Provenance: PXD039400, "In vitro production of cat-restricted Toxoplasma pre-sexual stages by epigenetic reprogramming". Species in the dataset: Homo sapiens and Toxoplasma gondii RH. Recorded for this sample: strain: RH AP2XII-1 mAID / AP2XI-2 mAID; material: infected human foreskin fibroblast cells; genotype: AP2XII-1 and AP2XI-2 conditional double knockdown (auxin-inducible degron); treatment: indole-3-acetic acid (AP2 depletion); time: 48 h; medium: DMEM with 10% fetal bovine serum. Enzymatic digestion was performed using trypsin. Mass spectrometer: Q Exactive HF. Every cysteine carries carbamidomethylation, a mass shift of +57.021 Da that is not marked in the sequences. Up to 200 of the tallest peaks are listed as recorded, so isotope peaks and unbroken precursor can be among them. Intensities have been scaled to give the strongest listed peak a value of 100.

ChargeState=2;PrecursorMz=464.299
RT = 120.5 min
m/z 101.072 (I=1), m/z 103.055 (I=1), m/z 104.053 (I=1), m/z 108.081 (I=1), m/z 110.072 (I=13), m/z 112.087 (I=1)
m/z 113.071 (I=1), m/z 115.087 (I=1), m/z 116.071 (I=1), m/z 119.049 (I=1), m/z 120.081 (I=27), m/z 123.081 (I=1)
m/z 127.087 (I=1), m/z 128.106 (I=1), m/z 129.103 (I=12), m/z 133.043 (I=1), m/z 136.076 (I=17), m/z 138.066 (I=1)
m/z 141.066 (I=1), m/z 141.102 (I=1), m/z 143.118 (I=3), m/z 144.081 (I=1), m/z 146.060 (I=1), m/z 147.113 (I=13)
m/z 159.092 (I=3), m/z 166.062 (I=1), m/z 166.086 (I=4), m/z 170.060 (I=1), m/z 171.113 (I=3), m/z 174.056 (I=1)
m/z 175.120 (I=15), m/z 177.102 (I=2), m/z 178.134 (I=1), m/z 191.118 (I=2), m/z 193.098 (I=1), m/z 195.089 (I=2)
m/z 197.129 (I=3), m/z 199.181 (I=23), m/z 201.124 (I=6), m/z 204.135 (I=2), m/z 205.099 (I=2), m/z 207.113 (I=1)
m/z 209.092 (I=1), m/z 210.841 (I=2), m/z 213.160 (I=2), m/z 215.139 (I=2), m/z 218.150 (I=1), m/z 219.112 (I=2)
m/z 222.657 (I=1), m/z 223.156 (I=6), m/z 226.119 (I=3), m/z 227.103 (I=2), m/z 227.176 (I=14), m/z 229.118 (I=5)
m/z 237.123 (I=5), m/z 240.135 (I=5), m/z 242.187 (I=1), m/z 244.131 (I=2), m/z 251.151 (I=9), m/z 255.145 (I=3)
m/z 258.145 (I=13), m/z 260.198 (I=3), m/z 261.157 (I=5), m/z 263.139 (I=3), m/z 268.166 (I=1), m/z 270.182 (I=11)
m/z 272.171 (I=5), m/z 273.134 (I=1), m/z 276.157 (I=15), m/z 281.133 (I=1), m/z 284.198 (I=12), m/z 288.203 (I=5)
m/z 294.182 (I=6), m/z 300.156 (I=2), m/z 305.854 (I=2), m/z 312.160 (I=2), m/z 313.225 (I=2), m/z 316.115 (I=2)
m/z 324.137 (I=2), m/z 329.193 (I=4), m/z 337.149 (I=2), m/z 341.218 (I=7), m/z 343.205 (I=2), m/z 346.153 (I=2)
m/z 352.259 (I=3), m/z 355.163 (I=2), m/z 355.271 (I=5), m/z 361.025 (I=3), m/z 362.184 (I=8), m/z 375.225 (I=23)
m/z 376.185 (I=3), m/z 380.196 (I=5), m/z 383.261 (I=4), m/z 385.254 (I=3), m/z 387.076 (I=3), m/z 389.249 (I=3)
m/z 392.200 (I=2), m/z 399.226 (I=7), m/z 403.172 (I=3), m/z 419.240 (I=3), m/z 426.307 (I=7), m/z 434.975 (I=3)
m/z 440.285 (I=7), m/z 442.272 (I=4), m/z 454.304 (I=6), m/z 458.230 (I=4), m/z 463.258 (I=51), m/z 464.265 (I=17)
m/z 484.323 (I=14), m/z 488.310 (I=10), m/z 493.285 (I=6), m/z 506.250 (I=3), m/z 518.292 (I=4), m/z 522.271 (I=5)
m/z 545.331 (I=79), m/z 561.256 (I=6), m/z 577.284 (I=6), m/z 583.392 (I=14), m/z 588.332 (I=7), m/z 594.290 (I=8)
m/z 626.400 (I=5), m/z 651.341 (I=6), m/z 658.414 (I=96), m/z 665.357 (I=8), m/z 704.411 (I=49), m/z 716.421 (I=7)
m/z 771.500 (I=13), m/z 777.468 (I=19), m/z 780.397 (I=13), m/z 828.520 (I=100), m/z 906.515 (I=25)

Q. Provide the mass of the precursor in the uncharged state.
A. 926.583 Da = 2 × (m/z − 1.00728).

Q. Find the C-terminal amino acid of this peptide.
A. It is lysine (K).

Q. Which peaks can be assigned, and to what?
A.
m/z 828.52: y8
m/z 658.41: y6
m/z 545.33: y5
m/z 375.23: y3
m/z 199.18: internal II-CO
m/z 276.16: y2
m/z 227.18: internal II
m/z 258.15: y2-H2O
m/z 147.11: y1
m/z 771.50: y7
m/z 284.20: internal GII
m/z 129.10: a2
m/z 270.18: b3
m/z 488.31: y4
m/z 399.23: internal GLVE
m/z 341.22: internal GIIG
m/z 440.29: b5
m/z 201.12: internal VE-CO
m/z 355.27: a4
m/z 229.12: internal VE
m/z 383.26: b4
m/z 143.12: internal GI-CO
m/z 171.11: internal GI
m/z 213.16: internal LV
m/z 242.19: a3

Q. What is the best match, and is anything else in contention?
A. VGIIGLVEK
Confidence: almost certain

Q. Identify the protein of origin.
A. 5'-nucleotidase, C-terminal domain-containing protein (BN1205_091970, B9QKB4, Toxoplasma gondii), residues 255 to 263.

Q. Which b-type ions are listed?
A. b3, b4 and b5.

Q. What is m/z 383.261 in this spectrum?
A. m/z 383.261 is assigned as b4, that is, the first 4 residues (VGII), charge 1+.